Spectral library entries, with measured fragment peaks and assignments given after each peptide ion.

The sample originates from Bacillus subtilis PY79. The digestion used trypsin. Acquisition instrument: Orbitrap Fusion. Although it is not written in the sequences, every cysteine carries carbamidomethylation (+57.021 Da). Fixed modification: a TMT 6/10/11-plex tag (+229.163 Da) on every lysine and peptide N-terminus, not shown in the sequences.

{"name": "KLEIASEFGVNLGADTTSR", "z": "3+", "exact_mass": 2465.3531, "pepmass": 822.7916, "msms": [[110.071, 10], [120.081, 6, "imm(F)"], [136.076, 3], [175.119, 8, "y1"], [176.160, 6], [188.160, 2], [230.170, 27, "whole tag"], [245.125, 4, "y2-NH3"], [248.181, 26], [259.266, 100], [262.152, 6, "y2"], [280.221, 3], [294.219, 3, "b1++"], [315.178, 3], [350.761, 3, "b2++"], [376.277, 7], [390.240, 4], [404.239, 3], [412.215, 2], [420.221, 2], [439.757, 7], [464.247, 21, "y4"], [493.344, 3], [530.807, 4], [551.361, 7], [587.429, 6, "b1"], [588.326, 6], [602.377, 4], [615.882, 6], [619.353, 3], [670.417, 3], [672.517, 5, "a2"], [682.373, 6], [689.418, 3], [707.335, 21, "y7"], [707.408, 3], [717.927, 5], [801.562, 14, "a3"], [807.466, 3], [820.420, 11, "y8"], [824.481, 3], [829.557, 74, "b3"], [866.441, 3], [891.189, 2], [914.645, 11, "a4"], [934.461, 18, "y9"], [942.641, 17, "b4"], [977.570, 11], [1013.672, 39, "b5"], [1058.602, 4], [1072.715, 7, "a6"], [1082.701, 10, "b6-H2O"], [1090.551, 13, "y11"], [1100.712, 19, "b6"], [1124.612, 9], [1149.554, 8], [1172.634, 3], [1201.756, 21, "a7"], [1211.744, 10, "b7-H2O"], [1229.754, 39, "b7"], [1237.617, 9, "y12"], [1348.818, 6], [1376.826, 19, "b8"], [1433.843, 34, "b9"]]}
Match confidence: 99%

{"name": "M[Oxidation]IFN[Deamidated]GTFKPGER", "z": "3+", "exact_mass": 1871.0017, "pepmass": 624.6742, "msms": [[110.071, 4], [120.081, 5, "imm(F)"], [155.082, 3], [175.119, 10, "y1"], [176.160, 3], [188.160, 3], [230.171, 25, "whole tag"], [248.181, 8], [259.268, 79], [285.213, 3], [313.208, 6], [372.282, 11], [376.277, 7], [377.206, 3, "b1"], [426.292, 6, "b2-CH4SO"], [429.736, 3], [430.238, 4], [441.210, 8, "y4-NH3"], [458.237, 11, "y4"], [546.383, 6], [573.361, 5, "b3-CH4SO"], [591.373, 3], [645.452, 3], [663.405, 5, "GTFK internal"], [688.389, 27, "b4-CH4SO"], [745.415, 3, "b5-CH4SO"], [778.433, 2], [815.494, 3, "y5"], [858.464, 2], [859.468, 4], [913.614, 4], [930.542, 9], [946.513, 2], [962.504, 13], [962.564, 8, "y6"], [1010.555, 3], [1063.612, 3, "y7"], [1076.609, 3], [1077.531, 3], [1102.623, 4, "y8-H2O"], [1112.614, 5], [1120.634, 74, "y8"], [1189.657, 4], [1192.655, 3], [1218.637, 4, "y9-NH3"], [1224.604, 2], [1235.661, 16, "y9"], [1290.668, 4], [1322.791, 7], [1350.787, 14, "b8-CH4SO"], [1382.732, 11, "y10"], [1491.762, 4], [1493.759, 4], [1495.800, 7], [1578.853, 6], [1605.898, 4], [1632.871, 11], [1634.900, 3], [1649.886, 36], [1751.953, 8], [1790.005, 5], [1808.016, 100], [1856.988, 4], [1872.014, 4, "precursor"]]}
Match confidence: 99%

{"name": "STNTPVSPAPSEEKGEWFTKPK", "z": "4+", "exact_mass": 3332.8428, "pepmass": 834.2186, "msms": [[159.133, 2], [169.134, 4], [176.160, 5], [178.233, 8], [185.093, 2], [188.160, 3], [197.129, 2], [230.171, 30, "whole tag"], [248.181, 18], [259.267, 100], [266.150, 3, "PAP internal"], [284.161, 4, "PVS internal"], [308.169, 4], [315.265, 4], [356.696, 3], [365.701, 2], [376.276, 6, "y1"], [415.798, 2, "y3++"], [418.251, 3, "b2"], [473.330, 29, "y2"], [504.300, 2, "a3"], [532.294, 17, "b3"], [582.509, 3], [589.315, 3], [605.347, 11, "a4"], [615.332, 9, "b4-H2O"], [633.342, 44, "b4"], [633.394, 7], [703.421, 12], [750.767, 3, "y13+++"], [774.512, 2], [801.465, 6, "a6"], [829.465, 12, "b6"], [830.588, 2, "y3"], [888.502, 2, "a7"], [898.487, 4, "b7-H2O"], [913.558, 15], [916.498, 16, "b7"], [931.635, 2, "y4"], [969.581, 3], [1034.104, 3], [1038.581, 2], [1054.245, 3], [1077.616, 2], [1079.709, 2], [1084.584, 3, "b9"], [1123.698, 2], [1126.646, 6], [1132.126, 2], [1172.596, 2], [1175.634, 2], [1264.786, 3, "y6"], [1267.761, 2], [1660.930, 3], [1810.111, 5], [2093.153, 24], [2250.278, 41, "y13"], [2261.239, 11], [2321.316, 9, "y14"], [2348.278, 6], [2419.370, 45], [2505.395, 13, "y16"], [3176.729, 38], [3334.861, 48]]}
Match confidence: 99%